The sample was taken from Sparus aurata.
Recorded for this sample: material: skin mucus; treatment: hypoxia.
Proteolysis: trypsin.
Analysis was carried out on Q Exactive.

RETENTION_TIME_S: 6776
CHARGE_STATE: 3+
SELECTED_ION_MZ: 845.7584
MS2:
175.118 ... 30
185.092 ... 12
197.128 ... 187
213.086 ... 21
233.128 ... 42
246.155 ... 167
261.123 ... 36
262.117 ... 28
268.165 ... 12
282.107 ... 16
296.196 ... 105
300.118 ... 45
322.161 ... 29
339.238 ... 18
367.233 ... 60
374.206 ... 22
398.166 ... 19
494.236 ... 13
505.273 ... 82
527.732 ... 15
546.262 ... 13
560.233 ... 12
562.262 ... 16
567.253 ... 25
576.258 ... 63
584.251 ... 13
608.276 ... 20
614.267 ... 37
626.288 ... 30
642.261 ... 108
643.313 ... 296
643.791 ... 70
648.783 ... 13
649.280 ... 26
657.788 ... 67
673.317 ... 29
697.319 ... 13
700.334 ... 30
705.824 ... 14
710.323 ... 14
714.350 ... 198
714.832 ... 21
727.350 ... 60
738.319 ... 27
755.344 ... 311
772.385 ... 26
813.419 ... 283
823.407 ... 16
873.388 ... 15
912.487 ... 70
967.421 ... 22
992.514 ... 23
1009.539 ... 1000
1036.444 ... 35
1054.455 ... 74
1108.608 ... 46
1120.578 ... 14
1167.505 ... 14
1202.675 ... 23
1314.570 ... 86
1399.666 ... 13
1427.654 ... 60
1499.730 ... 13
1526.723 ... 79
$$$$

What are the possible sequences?
FNDQHIPDSPYLVPVVAPANDAR
Certainty: confident

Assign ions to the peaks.
mz,ion
175.12,y1
185.09,internal SP
197.13,internal VP
213.09,internal PD
233.13,internal PY-CO
246.16,y2
261.12,internal PY
262.12,b2
268.17,internal VAP
282.11,internal PDS-H2O
296.20,internal VPV
300.12,internal PDS
322.16,y6++
367.23,internal PVVA
374.21,internal PYL
398.17,internal PAND
494.24,internal DQHI
505.27,y10++
527.73,b9++
546.26,y5
560.23,internal PDSPY
567.25,b10-H2O++
576.26,b10++
614.27,a5
626.29,y6-NH3
642.26,b5
643.31,y6
648.78,b11-H2O++
649.28,b11-NH3++
657.79,b11++
673.32,internal PDSPYL
697.32,y7-NH3
705.82,b12-NH3++
714.35,y7
727.35,a6
738.32,b6-NH3
755.34,b6
813.42,y8
912.49,y9
967.42,b8
992.51,y10-NH3
1009.54,y10
1036.44,b9-H2O
1054.46,b9
1108.61,y11
1314.57,b11
1399.67,a12
1427.65,b12
1526.72,b13

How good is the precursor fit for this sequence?
Theoretical m/z = 845.7591, thus error = -0.8 ppm.